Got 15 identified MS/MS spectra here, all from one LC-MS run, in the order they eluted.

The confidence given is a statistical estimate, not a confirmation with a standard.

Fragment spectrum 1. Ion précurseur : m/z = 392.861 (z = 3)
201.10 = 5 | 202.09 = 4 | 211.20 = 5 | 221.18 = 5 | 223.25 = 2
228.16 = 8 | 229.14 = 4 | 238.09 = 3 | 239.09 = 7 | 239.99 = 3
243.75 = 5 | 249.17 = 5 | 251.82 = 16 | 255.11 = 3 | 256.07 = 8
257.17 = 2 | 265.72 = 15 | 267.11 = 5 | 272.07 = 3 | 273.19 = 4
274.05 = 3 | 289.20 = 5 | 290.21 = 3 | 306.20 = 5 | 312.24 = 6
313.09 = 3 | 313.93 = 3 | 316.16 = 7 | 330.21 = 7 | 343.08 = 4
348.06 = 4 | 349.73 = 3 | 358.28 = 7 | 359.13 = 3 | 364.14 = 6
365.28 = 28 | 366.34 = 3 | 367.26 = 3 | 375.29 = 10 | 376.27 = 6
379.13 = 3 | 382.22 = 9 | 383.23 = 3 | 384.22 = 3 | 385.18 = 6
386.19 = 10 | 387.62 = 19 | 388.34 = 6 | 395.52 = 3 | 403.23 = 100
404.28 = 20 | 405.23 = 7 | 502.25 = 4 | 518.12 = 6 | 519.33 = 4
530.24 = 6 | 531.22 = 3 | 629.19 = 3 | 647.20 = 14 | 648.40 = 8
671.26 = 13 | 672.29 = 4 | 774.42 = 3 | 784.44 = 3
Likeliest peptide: RVHHEDPMR (confident, 99%)
Calculated monoisotopic mass: 1175.5618 Da
Bond coverage: 4 of 8
Protein: Pre-mRNA-splicing factor SLU7-B (SMP2, O23174)
Protein positions: 524-532
Taxon: Arabidopsis thaliana
Observed mass: 1175.561 Da
Order not shown by the fragments: R1-V2, P7-R9
Assigned peaks: y3 at 403.23, y4 at 518.12, y5 at 647.20, b2 at 256.07, b4 at 530.24, b4++ at 265.72, b6++ at 387.62, b2-H2O at 238.09, b2-NH3 at 239.09, a2 at 228.16, y3 iso1 at 404.28

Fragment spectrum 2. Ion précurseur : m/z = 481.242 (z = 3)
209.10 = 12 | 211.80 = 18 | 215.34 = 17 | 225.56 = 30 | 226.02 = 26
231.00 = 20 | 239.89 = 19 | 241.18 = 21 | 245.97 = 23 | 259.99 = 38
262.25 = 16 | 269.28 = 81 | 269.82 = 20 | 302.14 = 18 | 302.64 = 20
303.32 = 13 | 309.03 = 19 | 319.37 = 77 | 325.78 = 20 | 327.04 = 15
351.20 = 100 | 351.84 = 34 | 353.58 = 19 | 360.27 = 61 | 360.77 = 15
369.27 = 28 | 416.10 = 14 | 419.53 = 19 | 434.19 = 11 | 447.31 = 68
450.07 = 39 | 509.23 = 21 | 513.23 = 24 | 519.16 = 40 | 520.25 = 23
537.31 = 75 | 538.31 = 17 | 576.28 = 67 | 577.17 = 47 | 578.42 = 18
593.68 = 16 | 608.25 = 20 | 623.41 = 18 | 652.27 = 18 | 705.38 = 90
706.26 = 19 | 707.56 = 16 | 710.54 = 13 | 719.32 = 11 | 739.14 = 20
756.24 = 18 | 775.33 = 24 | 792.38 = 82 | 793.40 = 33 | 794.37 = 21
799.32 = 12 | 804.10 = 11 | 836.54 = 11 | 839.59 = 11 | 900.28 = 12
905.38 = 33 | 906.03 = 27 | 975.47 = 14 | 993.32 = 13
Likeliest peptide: RGHVSLSEEQGSR (confident, 99%)
Calculated monoisotopic mass: 1440.7070 Da
Bond coverage: 8 of 12
Observed mass: 1440.704 Da
Order not shown by the fragments: R1-H3, V4-S5, S12-R13
Assigned peaks: y2 at 262.25, y3 at 319.37, y4 at 447.31, y5 at 576.28, y6 at 705.38, y7 at 792.38, y8 at 905.38, b3 at 351.20, b5 at 537.31, b5++ at 269.28, b6++ at 325.78, b7++ at 369.27, y3-NH3 at 302.14, y7-NH3 at 775.33, y9-NH3 at 975.47, b7-H2O++ at 360.27, b5 iso1 at 538.31, y6 iso1 at 706.26, y7 iso1 at 793.40

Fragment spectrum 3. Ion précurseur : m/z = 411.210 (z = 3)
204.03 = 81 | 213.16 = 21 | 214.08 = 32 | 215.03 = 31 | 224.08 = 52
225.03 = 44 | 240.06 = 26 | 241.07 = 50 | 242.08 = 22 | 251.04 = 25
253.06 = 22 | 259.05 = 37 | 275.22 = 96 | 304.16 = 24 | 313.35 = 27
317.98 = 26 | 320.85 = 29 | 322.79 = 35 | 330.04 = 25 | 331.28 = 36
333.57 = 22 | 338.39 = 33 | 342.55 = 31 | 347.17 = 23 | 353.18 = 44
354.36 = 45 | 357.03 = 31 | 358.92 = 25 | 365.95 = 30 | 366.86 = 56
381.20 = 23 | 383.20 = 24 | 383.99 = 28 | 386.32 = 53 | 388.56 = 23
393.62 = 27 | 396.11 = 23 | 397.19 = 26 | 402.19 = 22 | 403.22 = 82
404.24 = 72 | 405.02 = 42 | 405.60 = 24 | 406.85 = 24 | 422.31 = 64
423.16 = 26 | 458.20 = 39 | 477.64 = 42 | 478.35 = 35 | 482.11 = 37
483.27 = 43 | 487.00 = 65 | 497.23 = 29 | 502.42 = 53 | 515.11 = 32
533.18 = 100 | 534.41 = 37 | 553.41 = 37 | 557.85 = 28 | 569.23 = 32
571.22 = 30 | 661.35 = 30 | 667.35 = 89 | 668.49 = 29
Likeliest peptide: QLEEAKEEAGK (confident, 99%)
Calculated monoisotopic mass: 1230.6092 Da
Bond coverage: 5 of 10
Observed mass: 1230.608 Da
Order not shown by the fragments: Q1-E4, G10-K11
Assigned peaks: y2 at 204.03, y3 at 275.22, y5 at 533.18, y6 at 661.35, y6++ at 331.28, y7++ at 366.86, b5 at 571.22, a2 at 214.08

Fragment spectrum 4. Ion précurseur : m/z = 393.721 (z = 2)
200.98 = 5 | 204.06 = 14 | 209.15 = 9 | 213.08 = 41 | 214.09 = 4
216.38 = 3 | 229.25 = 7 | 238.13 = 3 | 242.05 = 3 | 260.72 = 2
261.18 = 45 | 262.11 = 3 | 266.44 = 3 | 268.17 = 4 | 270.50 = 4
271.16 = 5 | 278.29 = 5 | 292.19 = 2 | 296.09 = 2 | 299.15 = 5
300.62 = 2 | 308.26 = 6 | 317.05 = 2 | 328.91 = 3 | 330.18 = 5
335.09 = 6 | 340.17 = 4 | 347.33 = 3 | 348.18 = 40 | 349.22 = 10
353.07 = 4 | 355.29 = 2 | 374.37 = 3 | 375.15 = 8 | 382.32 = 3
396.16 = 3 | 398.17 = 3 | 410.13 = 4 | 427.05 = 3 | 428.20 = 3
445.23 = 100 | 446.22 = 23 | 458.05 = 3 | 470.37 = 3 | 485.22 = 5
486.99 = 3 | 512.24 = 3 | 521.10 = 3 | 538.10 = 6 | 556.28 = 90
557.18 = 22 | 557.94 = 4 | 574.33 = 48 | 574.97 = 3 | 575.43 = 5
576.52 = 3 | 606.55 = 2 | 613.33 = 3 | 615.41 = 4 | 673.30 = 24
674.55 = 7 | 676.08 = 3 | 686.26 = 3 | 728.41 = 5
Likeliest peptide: LVEPSGGK (confident, 99%)
Calculated monoisotopic mass: 785.4283 Da
Bond coverage: 6 of 7
Observed mass: 785.427 Da
Order not shown by the fragments: G7-K8
Assigned peaks: y2 at 204.06, y3 at 261.18, y4 at 348.18, y5 at 445.23, y6 at 574.33, y7 at 673.30, b2 at 213.08, y4-H2O at 330.18, y5 iso1 at 446.22

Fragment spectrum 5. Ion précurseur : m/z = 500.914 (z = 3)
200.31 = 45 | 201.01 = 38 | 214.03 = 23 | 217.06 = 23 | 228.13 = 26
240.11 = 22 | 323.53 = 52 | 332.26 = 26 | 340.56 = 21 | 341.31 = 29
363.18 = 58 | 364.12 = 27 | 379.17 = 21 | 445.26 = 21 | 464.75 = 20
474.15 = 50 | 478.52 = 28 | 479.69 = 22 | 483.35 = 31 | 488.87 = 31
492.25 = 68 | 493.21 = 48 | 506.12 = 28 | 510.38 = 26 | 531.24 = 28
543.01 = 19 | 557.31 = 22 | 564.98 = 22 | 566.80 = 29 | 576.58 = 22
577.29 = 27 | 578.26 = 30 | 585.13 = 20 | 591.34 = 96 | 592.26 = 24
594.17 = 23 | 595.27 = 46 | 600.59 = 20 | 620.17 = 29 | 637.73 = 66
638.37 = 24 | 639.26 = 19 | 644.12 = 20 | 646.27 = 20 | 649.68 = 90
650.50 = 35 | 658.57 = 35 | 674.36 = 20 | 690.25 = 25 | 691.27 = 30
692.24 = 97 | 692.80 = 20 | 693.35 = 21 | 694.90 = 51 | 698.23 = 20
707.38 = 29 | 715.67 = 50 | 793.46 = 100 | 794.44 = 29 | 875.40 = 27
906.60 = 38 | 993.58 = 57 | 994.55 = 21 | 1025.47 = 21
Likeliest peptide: ANQGHSITTVESEK (confident, 99%)
Calculated monoisotopic mass: 1499.7216 Da
Bond coverage: 9 of 13
Observed mass: 1499.720 Da
Order not shown by the fragments: Q3-H5, S12-K14
Assigned peaks: y3 at 363.18, y4 at 492.25, y5 at 591.34, y6 at 692.24, y7 at 793.46, y8 at 906.60, y9 at 993.58, y12++ at 658.57, y13++ at 715.67, b6 at 595.27, y6-H2O at 674.36, b6-H2O at 577.29, b6-NH3 at 578.26, y5 iso1 at 592.26, y7 iso1 at 794.44, y9 iso1 at 994.55

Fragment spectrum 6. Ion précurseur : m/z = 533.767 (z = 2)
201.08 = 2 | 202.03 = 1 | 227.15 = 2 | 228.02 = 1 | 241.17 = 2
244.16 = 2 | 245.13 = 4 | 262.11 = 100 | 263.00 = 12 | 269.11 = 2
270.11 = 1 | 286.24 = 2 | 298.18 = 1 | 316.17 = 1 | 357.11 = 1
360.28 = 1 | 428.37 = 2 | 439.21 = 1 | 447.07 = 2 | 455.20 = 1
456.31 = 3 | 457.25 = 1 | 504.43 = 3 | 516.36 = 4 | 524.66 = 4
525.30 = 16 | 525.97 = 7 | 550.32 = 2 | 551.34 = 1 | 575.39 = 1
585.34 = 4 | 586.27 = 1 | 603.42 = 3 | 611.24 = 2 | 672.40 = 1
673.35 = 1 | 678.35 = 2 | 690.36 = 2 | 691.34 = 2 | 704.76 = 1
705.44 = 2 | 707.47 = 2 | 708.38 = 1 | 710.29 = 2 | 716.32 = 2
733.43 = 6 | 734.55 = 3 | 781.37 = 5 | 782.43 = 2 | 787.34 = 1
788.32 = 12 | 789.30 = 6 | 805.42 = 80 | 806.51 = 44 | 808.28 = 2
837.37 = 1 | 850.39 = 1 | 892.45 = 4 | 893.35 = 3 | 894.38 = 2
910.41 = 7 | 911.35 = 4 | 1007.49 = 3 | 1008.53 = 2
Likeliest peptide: REAVFSDSR (confident, 99%)
Calculated monoisotopic mass: 1065.5203 Da
Bond coverage: 6 of 8
Observed mass: 1065.519 Da
Order not shown by the fragments: A3-V4, S8-R9
Assigned peaks: y2 at 262.11, y7 at 781.37, y8 at 910.41, b2 at 286.24, b4 at 456.31, b5 at 603.42, b6 at 690.36, b7 at 805.42, y2-H2O at 244.16, y2-NH3 at 245.13, b5-H2O at 585.34, b7-NH3 at 788.32, y7 iso1 at 782.43, b7-NH3 iso1 at 789.30, b7 iso1 at 806.51, y8 iso1 at 911.35

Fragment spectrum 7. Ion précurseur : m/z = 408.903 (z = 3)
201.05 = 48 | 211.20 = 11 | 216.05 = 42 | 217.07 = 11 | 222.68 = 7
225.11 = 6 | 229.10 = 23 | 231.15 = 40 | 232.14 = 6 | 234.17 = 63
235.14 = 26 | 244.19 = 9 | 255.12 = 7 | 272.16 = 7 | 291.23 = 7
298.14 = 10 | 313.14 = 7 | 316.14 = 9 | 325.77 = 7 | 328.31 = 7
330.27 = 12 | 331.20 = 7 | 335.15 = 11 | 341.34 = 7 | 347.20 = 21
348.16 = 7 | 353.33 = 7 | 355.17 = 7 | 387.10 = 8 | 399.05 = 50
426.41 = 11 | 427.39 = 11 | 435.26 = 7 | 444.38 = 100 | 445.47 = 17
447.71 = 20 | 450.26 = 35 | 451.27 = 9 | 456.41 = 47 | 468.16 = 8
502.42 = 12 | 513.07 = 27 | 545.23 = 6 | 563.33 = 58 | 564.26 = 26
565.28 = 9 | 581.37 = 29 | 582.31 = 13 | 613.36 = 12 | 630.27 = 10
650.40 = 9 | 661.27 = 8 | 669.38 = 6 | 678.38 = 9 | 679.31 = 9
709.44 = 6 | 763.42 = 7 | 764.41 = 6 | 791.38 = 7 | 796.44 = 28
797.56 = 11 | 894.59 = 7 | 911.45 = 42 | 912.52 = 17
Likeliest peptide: TVIDSKHPLSK (confident, 99%)
Calculated monoisotopic mass: 1223.6874 Da
Bond coverage: 8 of 10
Observed mass: 1223.687 Da
Order not shown by the fragments: T1-V2, S10-K11
Assigned peaks: y2 at 234.17, y3 at 347.20, y4 at 444.38, y4++ at 222.68, y5 at 581.37, y5++ at 291.23, y6 at 709.44, y6++ at 355.17, y7 at 796.44, y7++ at 399.05, y8 at 911.45, y8++ at 456.41, y9++ at 513.07, b2 at 201.05, b7-H2O at 763.42, y4 iso1 at 445.47, y5 iso1 at 582.31, y7 iso1 at 797.56, y8 iso1 at 912.52

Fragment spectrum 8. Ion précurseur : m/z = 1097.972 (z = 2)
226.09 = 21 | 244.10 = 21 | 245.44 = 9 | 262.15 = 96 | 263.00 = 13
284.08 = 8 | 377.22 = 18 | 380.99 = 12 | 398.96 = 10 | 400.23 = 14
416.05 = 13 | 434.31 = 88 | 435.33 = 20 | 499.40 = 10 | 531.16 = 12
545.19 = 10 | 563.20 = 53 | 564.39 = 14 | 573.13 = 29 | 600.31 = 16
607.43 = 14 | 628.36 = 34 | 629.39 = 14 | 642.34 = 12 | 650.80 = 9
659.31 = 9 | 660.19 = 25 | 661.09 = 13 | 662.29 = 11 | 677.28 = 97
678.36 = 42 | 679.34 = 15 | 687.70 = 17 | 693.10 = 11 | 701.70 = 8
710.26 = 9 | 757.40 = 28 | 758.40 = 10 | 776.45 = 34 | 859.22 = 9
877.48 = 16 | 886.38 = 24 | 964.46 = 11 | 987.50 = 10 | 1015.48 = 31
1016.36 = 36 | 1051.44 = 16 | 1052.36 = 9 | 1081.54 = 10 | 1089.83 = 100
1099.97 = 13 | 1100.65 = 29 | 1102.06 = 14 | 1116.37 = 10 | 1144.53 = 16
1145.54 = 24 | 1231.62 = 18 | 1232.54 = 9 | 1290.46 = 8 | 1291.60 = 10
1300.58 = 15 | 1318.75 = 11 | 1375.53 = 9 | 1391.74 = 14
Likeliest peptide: WGRVEEEEESSTVNEGDDK (confident, 99%)
Calculated monoisotopic mass: 2193.9298 Da
Bond coverage: 16 of 18
Observed mass: 2193.929 Da
Order not shown by the fragments: W1-G2, D18-K19
Assigned peaks: y2 at 262.15, y3 at 377.22, y4 at 434.31, y5 at 563.20, y6 at 677.28, y7 at 776.45, y8 at 877.48, y9 at 964.46, y10 at 1051.44, b2 at 244.10, b3 at 400.23, b4 at 499.40, b5 at 628.36, b6 at 757.40, b7 at 886.38, b8 at 1015.48, b9 at 1144.53, b10 at 1231.62, y6-H2O at 659.31, y12-H2O at 1291.60, b2-H2O at 226.09, b11-H2O at 1300.58, a5 at 600.31, a8 at 987.50, prec-NH3++ at 1089.83, y4 iso1 at 435.33, y5 iso1 at 564.39, b5 iso1 at 629.39, y6 iso1 at 678.36, y10 iso1 at 1052.36, b10 iso1 at 1232.54

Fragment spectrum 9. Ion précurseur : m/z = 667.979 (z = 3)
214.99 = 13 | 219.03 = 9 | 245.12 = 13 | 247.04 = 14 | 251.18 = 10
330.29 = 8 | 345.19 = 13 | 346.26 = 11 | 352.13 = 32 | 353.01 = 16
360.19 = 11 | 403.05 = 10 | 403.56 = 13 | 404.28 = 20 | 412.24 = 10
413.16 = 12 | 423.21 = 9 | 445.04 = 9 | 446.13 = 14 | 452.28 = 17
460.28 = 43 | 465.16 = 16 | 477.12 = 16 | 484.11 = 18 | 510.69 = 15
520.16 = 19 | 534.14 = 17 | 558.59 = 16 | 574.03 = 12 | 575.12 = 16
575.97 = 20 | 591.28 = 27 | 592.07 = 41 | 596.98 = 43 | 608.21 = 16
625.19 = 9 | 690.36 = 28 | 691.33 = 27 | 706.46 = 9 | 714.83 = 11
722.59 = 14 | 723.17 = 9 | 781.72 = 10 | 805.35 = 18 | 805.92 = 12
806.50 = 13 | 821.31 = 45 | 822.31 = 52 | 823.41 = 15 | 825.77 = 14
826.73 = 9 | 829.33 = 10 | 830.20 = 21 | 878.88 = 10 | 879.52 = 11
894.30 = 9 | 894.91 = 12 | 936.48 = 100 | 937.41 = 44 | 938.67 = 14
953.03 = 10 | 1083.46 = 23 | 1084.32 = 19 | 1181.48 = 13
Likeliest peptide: VDHLKDNPFDMDDDVVK (confident, 99%)
Calculated monoisotopic mass: 2000.9150 Da
Bond coverage: 11 of 16
Observed mass: 2000.915 Da
Order not shown by the fragments: V1-D2, K5-N7, V16-K17
Assigned peaks: y3 at 345.19, y4 at 460.28, y6 at 690.36, y7 at 821.31, y8 at 936.48, y9 at 1083.46, y14++ at 825.77, y15++ at 894.91, y15+++ at 596.98, b2 at 214.99, b3 at 352.13, b4 at 465.16, b7 at 822.31, b10 at 1181.48, b14++ at 829.33, b15++ at 878.88, b7-NH3 at 805.35, b7 iso1 at 823.41, y8 iso1 at 937.41, y9 iso1 at 1084.32

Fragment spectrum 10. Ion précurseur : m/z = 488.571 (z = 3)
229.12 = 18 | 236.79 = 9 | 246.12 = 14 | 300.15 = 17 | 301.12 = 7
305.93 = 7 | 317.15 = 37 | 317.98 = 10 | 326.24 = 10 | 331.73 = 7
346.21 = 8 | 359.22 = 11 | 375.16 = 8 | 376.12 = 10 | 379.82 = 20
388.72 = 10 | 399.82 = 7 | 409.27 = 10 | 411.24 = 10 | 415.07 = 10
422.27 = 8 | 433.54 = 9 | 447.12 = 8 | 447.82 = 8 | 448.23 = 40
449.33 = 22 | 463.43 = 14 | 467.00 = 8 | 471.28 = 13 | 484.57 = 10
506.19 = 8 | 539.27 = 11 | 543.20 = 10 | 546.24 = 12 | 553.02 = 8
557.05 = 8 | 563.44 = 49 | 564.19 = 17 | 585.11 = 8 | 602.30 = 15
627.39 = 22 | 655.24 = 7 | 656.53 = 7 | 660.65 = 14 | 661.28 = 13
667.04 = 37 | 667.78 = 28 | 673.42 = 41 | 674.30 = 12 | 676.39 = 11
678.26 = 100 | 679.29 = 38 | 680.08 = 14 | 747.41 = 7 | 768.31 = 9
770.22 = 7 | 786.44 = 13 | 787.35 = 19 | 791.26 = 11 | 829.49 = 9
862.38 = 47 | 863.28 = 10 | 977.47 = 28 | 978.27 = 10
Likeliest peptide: MGGLKDAIDDMAAR (confident, 99%)
Calculated monoisotopic mass: 1462.6908 Da
Bond coverage: 9 of 13
Observed mass: 1462.691 Da
Order not shown by the fragments: G2-L4, A12-R14
Assigned peaks: y3 at 317.15, y4 at 448.23, y5 at 563.44, y6 at 678.26, y8 at 862.38, y9 at 977.47, y13++ at 667.04, b4 at 359.22, b6 at 602.30, b7 at 673.42, b8 at 786.44, y3-NH3 at 300.15, y5-NH3 at 546.24, y6-NH3 at 661.28, b7-H2O at 655.24, y2-NH3 or b3-NH3 at 229.12, y2 or b3 at 246.12, b7 iso1 at 674.30, y6 iso1 at 679.29, y8 iso1 at 863.28, y9 iso1 at 978.27

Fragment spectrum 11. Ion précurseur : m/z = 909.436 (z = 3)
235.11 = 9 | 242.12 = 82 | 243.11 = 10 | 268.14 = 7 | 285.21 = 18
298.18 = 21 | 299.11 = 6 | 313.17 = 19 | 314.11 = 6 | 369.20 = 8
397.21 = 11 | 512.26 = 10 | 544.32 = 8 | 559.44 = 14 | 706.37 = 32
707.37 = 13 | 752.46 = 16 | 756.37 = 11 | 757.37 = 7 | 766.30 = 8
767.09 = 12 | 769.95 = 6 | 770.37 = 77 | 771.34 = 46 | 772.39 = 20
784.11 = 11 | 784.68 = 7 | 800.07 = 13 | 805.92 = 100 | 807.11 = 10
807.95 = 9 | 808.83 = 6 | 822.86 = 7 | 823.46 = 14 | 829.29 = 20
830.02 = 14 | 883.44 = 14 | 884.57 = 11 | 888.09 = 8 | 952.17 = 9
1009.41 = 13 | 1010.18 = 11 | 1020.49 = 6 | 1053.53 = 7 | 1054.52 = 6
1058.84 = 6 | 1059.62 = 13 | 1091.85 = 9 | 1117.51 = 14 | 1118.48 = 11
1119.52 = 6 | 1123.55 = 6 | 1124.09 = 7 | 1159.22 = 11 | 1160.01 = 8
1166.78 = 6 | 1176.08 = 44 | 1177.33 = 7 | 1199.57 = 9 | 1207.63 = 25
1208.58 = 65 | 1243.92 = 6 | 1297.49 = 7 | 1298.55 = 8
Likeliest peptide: AGLAPAEVDEDGKEINPHIPEYM(ox)SK (confident, 99%)
Calculated monoisotopic mass: 2725.2905 Da
Bond coverage: 13 of 24
Observed mass: 2725.286 Da
Order not shown by the fragments: A1-L3, E10-D11, G12-N16, P20-E21, Y22-K25
Assigned peaks: y4 at 544.32, y6 at 770.37, y7 at 883.44, y8 at 1020.49, y9 at 1117.51, y9++ at 559.44, y14++ at 830.02, y16++ at 952.17, y17++ at 1009.41, y18++ at 1058.84, y18+++ at 706.37, y19++ at 1123.55, y20++ at 1159.22, y21++ at 1207.63, b3 at 242.12, b4 at 313.17, b21++ at 1091.85, a4 at 285.21, y6 iso1 at 771.34, y9 iso1 at 1118.48

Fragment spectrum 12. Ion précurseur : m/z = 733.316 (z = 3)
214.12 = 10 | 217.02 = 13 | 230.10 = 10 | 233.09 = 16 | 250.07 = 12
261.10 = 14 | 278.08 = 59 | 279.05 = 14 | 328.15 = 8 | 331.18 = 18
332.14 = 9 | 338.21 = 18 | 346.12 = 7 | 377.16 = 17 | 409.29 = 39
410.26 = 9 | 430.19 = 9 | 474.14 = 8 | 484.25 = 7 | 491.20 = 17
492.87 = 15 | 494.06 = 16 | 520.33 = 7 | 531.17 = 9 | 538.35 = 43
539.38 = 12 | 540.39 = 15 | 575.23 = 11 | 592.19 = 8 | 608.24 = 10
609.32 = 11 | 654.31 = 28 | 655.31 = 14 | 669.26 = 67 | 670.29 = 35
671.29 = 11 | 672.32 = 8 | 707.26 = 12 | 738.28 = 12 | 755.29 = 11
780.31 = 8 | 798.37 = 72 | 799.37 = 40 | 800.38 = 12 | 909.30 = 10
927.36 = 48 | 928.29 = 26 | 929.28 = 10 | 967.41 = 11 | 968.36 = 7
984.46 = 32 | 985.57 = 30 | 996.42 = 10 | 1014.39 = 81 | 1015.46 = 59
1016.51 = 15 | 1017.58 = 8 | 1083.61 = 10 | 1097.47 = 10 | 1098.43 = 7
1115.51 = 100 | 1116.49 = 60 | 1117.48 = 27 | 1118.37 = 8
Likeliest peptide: YNVNYTNDVTSEEMEAYR (confident, 99%)
Calculated monoisotopic mass: 2196.9270 Da
Bond coverage: 14 of 17
Observed mass: 2196.926 Da
Order not shown by the fragments: Y1-N2, N7-D8, Y17-R18
Assigned peaks: y2 at 338.21, y3 at 409.29, y4 at 538.35, y5 at 669.26, y6 at 798.37, y7 at 927.36, y8 at 1014.39, y9 at 1115.51, y10++ at 608.24, b2 at 278.08, b3 at 377.16, b4 at 491.20, b5 at 654.31, b6 at 755.29, b8 at 984.46, b9 at 1083.61, y4-H2O at 520.33, y6-H2O at 780.31, y8-H2O at 996.42, y9-H2O at 1097.47, b2-NH3 at 261.10, b4-NH3 at 474.14, b6-NH3 at 738.28, b8-NH3 at 967.41, a2 at 250.07, y3 iso1 at 410.26, y4 iso1 at 539.38, b5 iso1 at 655.31, y5 iso1 at 670.29, y6 iso1 at 799.37, y7 iso1 at 928.29, b8-NH3 iso1 at 968.36, y8 iso1 at 1015.46, y9 iso1 at 1116.49

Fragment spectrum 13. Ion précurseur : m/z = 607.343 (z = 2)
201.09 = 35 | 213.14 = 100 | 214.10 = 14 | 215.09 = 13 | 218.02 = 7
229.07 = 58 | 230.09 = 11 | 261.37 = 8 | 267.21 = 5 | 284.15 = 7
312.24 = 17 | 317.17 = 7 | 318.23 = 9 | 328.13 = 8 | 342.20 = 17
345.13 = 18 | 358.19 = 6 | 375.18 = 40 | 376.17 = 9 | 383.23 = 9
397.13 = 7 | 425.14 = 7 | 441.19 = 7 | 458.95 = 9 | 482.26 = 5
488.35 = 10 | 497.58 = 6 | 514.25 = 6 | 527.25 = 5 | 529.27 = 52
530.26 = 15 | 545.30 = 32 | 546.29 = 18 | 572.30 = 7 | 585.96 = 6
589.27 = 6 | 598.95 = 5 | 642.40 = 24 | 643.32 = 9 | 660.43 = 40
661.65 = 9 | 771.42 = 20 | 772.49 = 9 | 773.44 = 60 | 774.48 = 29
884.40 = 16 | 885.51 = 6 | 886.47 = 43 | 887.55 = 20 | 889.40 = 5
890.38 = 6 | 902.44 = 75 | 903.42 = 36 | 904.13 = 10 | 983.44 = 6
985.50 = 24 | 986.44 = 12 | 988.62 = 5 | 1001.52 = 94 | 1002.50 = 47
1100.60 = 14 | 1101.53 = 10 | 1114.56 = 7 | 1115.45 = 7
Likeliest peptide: VLVELDGIGGGGK (confident, 99%)
Calculated monoisotopic mass: 1212.6714 Da
Bond coverage: 9 of 12
Observed mass: 1212.671 Da
Order not shown by the fragments: G10-K13
Assigned peaks: y4 at 318.23, y5 at 375.18, y6 at 488.35, y7 at 545.30, y8 at 660.43, y9 at 773.44, y10 at 902.44, y11 at 1001.52, y12 at 1114.56, b2 at 213.14, b3 at 312.24, b4 at 441.19, y5-NH3 at 358.19, y7-H2O at 527.25, y8-H2O at 642.40, y10-H2O at 884.40, y11-H2O at 983.44, a3 at 284.15, y5 iso1 at 376.17, y9 iso1 at 774.48, y10 iso1 at 903.42, y11 iso1 at 1002.50

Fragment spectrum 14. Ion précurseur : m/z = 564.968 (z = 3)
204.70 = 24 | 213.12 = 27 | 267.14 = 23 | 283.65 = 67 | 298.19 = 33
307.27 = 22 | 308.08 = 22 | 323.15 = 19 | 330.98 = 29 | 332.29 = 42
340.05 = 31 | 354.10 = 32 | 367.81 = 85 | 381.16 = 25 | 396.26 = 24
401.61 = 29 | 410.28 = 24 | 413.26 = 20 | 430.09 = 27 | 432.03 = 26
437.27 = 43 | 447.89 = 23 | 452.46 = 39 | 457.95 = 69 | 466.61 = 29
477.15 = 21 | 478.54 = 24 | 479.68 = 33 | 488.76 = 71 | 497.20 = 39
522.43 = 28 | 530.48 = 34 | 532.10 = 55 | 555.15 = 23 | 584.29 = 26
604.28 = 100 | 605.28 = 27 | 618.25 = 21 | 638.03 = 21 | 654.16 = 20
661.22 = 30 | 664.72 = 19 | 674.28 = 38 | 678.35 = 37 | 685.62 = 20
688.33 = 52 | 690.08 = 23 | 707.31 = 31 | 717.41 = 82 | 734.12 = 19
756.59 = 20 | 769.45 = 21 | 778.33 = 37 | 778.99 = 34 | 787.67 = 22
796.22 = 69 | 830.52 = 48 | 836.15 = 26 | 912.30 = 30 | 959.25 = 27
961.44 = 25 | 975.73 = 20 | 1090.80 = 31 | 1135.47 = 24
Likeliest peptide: HGGAKDPAELLTDLAGK (confident, 99%)
Calculated monoisotopic mass: 1691.8842 Da
Bond coverage: 8 of 16
Observed mass: 1691.882 Da
Order not shown by the fragments: G2-A4, K5-D6, T12-K17
Assigned peaks: y6 at 604.28, y7 at 717.41, y8 at 830.52, y13+++ at 457.95, y16++ at 778.33, b4 at 323.15, b6++ at 283.65, b7++ at 332.29, b8++ at 367.81, b10++ at 488.76, y6 iso1 at 605.28

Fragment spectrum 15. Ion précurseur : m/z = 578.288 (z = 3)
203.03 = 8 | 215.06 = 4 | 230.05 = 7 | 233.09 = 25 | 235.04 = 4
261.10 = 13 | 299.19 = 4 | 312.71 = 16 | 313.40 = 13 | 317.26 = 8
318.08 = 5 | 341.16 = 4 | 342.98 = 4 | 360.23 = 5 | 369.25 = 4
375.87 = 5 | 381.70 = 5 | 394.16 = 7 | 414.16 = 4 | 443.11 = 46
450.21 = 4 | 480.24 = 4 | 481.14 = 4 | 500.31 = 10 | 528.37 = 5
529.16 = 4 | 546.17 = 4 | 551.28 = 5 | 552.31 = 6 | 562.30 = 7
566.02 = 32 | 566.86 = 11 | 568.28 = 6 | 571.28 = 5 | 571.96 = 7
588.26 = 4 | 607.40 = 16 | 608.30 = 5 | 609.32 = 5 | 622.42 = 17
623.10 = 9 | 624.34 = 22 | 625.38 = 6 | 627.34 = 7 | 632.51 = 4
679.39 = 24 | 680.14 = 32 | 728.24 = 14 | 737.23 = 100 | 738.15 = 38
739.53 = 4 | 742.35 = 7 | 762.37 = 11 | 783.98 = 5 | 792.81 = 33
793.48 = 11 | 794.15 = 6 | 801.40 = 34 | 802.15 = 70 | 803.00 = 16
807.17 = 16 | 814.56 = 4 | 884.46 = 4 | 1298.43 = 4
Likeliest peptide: MEDNLMDFLPPVRR (confident, 99%)
Calculated monoisotopic mass: 1731.8436 Da
Bond coverage: 9 of 13
Observed mass: 1731.842 Da
Order not shown by the fragments: P10-R14
Assigned peaks: y5 at 624.34, y5++ at 312.71, y6++ at 369.25, y7 at 884.46, y7++ at 443.11, y8++ at 500.31, y9++ at 566.02, y10++ at 622.42, y11++ at 679.39, y13++ at 801.40, b2 at 261.10, y5-NH3 at 607.40, b9-H2O++ at 546.17, a2 at 233.09, y12-H2O++ or y12-NH3++ at 728.24, y12++ or y6 at 737.23, y5-NH3 iso1 at 608.30, y5 iso1 at 625.38

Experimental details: organism=Arabidopsis thaliana. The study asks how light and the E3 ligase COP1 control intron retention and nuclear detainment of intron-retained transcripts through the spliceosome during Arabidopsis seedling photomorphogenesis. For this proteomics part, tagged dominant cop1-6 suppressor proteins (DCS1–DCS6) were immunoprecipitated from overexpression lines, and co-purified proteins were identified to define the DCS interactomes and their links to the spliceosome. Sample conditions: genotype: DCS5 overexpression (YFP tag); treatment: immunoprecipitation bait DCS5 (YFP tag). Proteolysis was carried out with trypsin. Mass spectrometer Orbitrap Fusion, fragmentation HCD. The fragment scans are low resolution (about ±0.5 m/z).